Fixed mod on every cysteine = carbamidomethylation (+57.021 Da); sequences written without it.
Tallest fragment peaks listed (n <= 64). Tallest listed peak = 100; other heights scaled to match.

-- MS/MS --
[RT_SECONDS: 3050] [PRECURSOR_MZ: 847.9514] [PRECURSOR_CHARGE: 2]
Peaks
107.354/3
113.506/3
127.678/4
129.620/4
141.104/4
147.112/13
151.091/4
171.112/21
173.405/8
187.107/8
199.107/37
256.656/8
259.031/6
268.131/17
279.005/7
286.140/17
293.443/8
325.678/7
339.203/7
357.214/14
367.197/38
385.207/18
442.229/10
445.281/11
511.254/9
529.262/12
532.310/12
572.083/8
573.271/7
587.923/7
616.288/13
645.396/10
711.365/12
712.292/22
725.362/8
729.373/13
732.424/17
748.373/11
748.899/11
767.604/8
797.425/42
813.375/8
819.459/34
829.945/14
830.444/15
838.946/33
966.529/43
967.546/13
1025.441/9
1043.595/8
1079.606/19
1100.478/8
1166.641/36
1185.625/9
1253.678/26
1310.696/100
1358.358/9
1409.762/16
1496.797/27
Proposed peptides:
* TPSVGSSLFSSLSQAVK (secure)
Formula: C74H123N19O26
Theoretical neutral mass: 1693.8887 Da
Precursor mass error: -0.2 ppm
Bond coverage: 14 of 16
Precursor neutral mass: 1693.888 Da
Order not shown by the fragments: Q14-V16
What each peak is:
- y_13, 1310.696
- y_9, 966.529
- y_16^2, 797.425
- b_4-H2O, 367.197
- b_2, 199.107
- y_11, 1166.641
- y_8, 819.459
- prec-H2O^2, 838.946
- y_15, 1496.797
- y_12, 1253.678
- a_2, 171.112
- y_10, 1079.606
- b_4, 385.207
- y_7, 732.424
- b_3, 286.140
- b_3-H2O, 268.131
- y_14, 1409.762
- a_4, 357.214
- y_1, 147.112
- b_7, 616.288
- b_8, 729.373
- y_5, 532.310
- b_6, 529.262
- b_8-H2O, 711.365
- y_15^2, 748.899
- y_4, 445.281
- y_6, 645.396
- b_5, 442.229
- b_6-H2O, 511.254
- int. SV, 187.107

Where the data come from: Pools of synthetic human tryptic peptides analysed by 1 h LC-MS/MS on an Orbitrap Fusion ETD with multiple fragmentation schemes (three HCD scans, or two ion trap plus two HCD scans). Sample details: run type: standard. Fragment ions were generated by HCD. The sample consists of synthetic peptides.